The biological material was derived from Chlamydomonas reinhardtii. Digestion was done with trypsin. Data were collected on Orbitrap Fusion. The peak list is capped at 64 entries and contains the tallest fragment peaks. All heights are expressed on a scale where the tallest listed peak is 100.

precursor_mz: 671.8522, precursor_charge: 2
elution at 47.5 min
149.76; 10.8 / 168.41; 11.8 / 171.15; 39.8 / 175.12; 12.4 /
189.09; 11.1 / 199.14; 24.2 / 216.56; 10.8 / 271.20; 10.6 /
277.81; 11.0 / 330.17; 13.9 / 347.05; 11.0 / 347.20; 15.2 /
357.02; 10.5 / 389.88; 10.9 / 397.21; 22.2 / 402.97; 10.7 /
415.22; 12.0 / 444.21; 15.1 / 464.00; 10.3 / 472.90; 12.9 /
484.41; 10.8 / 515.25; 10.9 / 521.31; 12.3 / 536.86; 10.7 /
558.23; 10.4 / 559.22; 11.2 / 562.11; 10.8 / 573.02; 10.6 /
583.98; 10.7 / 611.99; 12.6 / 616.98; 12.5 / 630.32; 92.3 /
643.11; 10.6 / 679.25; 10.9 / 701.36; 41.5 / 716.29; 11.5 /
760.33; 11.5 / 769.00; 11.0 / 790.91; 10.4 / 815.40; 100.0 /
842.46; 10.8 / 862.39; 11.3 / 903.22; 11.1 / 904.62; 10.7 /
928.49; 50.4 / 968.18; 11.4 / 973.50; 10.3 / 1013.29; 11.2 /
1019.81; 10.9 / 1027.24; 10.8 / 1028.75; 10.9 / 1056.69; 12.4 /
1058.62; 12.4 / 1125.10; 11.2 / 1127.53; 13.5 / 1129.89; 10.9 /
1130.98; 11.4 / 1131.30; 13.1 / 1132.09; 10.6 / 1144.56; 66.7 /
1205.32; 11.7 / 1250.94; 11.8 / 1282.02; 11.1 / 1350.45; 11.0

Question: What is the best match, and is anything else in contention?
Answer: VVSELNAPADATR (prob. 99%)

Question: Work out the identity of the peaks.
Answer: {"171.15": "a2", "175.12": "y1", "199.14": "b2", "330.17": "int SEL", "347.20": "y3", "397.21": "b4-H2O", "415.22": "b4", "444.21": "int SELN", "630.32": "y6", "701.36": "y7", "815.40": "y8", "928.49": "y9", "1127.53": "y11-NH3", "1144.56": "y11"}

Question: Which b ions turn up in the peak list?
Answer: b2 and b4.

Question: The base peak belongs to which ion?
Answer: The peak at m/z 815.40 belongs to y8, i.e. the last 8 residues (NAPADATR), charge 1+.